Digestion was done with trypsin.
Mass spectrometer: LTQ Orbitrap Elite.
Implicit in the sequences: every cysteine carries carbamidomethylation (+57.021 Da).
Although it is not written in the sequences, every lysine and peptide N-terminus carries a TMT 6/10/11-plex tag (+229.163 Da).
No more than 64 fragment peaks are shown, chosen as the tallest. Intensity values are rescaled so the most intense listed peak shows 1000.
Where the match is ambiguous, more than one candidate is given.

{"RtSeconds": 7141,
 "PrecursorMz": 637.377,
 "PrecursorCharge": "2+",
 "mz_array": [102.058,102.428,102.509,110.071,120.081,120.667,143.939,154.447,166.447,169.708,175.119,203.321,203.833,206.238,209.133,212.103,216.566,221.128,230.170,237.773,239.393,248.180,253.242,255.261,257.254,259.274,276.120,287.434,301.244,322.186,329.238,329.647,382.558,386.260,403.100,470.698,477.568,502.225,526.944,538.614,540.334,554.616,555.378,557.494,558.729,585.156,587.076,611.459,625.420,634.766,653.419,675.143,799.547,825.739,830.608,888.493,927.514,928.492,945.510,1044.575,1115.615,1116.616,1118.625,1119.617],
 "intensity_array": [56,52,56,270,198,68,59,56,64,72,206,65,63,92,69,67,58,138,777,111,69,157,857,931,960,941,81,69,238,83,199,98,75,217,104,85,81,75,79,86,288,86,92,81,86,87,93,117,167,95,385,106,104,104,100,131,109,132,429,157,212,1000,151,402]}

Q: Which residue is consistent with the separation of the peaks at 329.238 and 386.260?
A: The match is glycine (G): gap 57.022, residue mass 57.021.

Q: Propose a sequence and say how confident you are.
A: VGPGLPTTFR
Match probability: 0.99

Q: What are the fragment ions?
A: 230.17 = whole tag, 945.51 = y9, 653.42 = b5, 540.33 = b4, 301.24 = a1, 386.26 = b2, 175.12 = y1, 329.24 = b1, 120.08 = imm F, 625.42 = a5, 928.49 = y9-NH3, 888.49 = y8, 322.19 = y2, 212.10 = internal GPG

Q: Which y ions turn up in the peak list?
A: y1, y2, y8 and y9.

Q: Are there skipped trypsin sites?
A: No, none.